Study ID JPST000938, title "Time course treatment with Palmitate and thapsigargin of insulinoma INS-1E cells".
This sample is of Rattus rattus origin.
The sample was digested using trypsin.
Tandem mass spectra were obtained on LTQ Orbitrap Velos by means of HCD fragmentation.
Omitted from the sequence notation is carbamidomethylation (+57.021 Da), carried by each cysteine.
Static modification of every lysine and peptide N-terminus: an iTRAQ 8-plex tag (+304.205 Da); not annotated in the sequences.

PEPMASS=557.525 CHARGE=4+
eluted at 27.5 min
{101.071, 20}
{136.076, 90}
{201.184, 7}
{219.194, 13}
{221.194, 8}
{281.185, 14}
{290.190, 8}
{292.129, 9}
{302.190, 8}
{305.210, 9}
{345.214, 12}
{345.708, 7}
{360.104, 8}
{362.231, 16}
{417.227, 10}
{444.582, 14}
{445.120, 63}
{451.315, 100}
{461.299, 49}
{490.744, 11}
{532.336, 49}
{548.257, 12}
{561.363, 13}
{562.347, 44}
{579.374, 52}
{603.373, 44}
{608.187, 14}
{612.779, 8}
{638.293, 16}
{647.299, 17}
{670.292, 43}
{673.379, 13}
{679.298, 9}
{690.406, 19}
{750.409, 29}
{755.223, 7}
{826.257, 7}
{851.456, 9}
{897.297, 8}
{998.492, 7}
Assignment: GVAAM[Oxidation]TM[Oxidation]DEDYQQK, probability 99%
Modifications: oxidation on M5 and oxidation on M7
Formula: C79[13C]14H151N23[15N]2O33S2
Matched intensity: 65%
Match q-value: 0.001
Precursor neutral mass: 2226.071 Da
Peak annotations:
451.32 → y1 +K
579.37 → y2 +Q
290.19 → y2 2+
362.23 → b1 +G
461.30 → b2 +V
532.34 → b3 +A
603.37 → b4 +A
750.41 → b5 +M[Oxidation]
851.46 → b6 +T
998.49 → b7 +M[Oxidation]
561.36 → y2-H2O
562.35 → y2-NH3
690.41 → y3-NH3
345.71 → y3-NH3 2+
292.13 → internal YQ
360.10 → internal DED
101.07 → imm. Q
136.08 → imm. Y
305.21 → whole tag